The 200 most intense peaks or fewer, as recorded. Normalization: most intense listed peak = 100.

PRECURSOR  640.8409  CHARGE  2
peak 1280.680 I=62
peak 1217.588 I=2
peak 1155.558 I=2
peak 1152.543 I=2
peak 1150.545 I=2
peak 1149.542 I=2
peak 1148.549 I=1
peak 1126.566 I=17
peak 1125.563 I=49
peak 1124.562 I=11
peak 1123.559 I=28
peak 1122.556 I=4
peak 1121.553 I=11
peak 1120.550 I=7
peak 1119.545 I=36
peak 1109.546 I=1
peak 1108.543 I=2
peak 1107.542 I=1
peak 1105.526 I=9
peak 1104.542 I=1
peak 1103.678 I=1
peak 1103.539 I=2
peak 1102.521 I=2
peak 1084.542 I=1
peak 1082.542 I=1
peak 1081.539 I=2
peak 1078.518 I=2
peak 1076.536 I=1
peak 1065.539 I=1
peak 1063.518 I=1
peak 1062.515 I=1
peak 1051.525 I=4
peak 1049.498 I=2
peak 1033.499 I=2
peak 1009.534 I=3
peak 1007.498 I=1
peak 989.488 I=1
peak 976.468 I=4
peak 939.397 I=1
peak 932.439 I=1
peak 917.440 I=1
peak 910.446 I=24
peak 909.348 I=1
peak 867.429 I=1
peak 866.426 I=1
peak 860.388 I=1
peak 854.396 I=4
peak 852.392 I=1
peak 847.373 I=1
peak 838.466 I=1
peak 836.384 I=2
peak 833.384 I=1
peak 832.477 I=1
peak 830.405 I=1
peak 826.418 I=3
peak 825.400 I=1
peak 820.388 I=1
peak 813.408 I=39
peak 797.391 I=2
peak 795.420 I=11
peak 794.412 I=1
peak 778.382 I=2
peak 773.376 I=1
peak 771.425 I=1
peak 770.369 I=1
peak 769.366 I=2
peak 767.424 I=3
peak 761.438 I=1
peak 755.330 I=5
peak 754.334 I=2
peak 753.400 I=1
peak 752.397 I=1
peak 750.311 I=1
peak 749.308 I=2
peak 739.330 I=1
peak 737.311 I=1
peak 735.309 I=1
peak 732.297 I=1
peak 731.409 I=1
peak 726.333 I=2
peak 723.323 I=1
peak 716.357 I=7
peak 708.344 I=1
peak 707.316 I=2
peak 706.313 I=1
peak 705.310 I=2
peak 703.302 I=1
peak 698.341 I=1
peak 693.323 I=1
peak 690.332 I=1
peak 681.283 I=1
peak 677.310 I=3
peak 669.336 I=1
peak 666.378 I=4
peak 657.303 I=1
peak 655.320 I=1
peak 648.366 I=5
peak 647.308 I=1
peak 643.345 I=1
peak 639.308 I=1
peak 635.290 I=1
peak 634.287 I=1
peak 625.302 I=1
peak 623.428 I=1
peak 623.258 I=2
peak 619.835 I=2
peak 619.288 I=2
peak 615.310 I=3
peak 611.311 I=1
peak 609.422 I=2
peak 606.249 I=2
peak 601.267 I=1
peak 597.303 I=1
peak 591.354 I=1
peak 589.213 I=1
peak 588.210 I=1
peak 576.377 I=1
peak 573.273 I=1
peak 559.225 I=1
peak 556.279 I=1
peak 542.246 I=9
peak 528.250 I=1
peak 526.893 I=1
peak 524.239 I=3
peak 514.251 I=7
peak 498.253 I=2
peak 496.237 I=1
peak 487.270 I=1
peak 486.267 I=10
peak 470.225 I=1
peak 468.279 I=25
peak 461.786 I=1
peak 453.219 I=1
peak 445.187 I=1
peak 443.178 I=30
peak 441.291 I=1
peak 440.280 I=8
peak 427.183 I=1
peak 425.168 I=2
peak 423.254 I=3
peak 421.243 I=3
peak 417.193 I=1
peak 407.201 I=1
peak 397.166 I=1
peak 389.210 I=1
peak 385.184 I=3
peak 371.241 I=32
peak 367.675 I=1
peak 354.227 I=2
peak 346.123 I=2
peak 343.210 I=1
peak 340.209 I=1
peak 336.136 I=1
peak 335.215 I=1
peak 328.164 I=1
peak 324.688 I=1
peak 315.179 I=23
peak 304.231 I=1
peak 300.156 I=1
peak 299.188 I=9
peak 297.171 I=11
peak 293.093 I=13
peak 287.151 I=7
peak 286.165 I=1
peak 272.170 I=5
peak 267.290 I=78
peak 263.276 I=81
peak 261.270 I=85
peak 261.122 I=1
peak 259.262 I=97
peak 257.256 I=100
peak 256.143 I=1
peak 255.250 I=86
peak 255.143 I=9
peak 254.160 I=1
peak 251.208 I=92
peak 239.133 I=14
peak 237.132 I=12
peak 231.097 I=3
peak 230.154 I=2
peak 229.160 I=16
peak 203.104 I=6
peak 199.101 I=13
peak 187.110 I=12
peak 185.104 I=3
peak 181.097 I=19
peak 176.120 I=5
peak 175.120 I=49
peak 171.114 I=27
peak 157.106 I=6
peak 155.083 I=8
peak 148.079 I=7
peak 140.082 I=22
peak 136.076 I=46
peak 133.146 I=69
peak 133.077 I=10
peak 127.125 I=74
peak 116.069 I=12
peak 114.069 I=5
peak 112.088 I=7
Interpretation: [+304.2071]-YPTEDVPR
How sure: 99%
Other possibilities: -
Molecular formula: C51[13C]7H90N12[15N]2O18
Calculated monoisotopic mass: 1279.6733 Da
Mass error: -4.7 ppm
Bonds covered: 7 of 7
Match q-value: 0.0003
Neutral mass: 1279.667 Da
Specificity: one end was not made by the enzyme
Order not fixed by the main ion series: none
Ion assignments:
  112.09 Imm-R-NH3
  127.13 tag reporter
  133.15 tag reporter
  136.08 Imm-Y
  175.12 y(1)
  254.16 y(2)-H2O
  255.14 y(2)-NH3
  272.17 y(2)
  371.24 y(3)
  440.28 a(1)
  468.28 b(1)
  486.27 y(4)
  487.27 y(4) 13C
  597.30 y(5)-H2O
  615.31 y(5)
  648.37 b(3)-H2O
  666.38 b(3)
  698.34 y(6)-H2O
  716.36 y(6)
  767.42 a(4)
  795.42 b(4)
  813.41 y(7)
  910.45 b(5)
  1280.68 p

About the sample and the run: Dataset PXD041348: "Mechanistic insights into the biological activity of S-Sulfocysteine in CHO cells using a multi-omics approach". Source organism: Cricetulus griseus. Sample details: run type: fraction series; strain: CHO-K1 GS; material: cells; extract: tryptic peptides, high pH reversed-phase fraction; fraction: fraction 1. Digestion: trypsin. The spectra were recorded on timsTOF Pro.